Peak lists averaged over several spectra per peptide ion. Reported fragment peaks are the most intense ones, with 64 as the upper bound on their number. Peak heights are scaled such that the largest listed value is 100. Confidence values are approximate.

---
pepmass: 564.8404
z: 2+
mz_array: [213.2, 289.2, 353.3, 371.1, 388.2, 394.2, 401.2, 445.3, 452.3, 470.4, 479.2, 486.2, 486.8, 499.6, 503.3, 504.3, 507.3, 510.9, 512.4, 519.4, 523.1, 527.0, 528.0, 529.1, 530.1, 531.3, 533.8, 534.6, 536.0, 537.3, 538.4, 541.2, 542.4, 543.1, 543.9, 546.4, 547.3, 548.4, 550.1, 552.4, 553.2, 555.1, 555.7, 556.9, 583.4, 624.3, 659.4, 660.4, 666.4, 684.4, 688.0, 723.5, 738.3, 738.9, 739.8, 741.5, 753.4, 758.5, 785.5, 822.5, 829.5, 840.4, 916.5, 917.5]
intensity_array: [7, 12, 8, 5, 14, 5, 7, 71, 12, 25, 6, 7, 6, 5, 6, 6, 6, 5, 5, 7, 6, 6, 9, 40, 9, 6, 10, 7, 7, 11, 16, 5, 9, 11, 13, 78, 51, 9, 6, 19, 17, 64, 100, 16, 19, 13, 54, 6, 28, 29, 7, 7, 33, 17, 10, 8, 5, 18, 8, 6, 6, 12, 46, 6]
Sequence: VISAVLTGVNR
Probability: 99%
Close rivals: nothing close
PTMs: none | Explained intensity: 53% | From protein: Uncharacterized protein C4F10.09c (SPAC4F10.09c, O36021) | Protein positions: 369-379 | Stretches of unproven order: V1-I2, N10-R11
Ions assigned:
b2: 213.2
y2: 289.2
b4-H2O: 353.3
y3: 388.2
y4: 445.3
b5-H2O: 452.3
b5: 470.4
y5: 546.4
parent-H2O^2: 555.7
b6: 583.4
y6: 659.4
y6 iso1: 660.4
b7-H2O: 666.4
b7: 684.4
b8-H2O: 723.5
b8: 741.5
y7: 758.5
b9-H2O: 822.5
y8: 829.5
b9: 840.4
y9: 916.5
y9 iso1: 917.5

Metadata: Species of origin: Schizosaccharomyces pombe. Frag. method: CID. Fragment masses are of low resolution, good to about 0.5 m/z.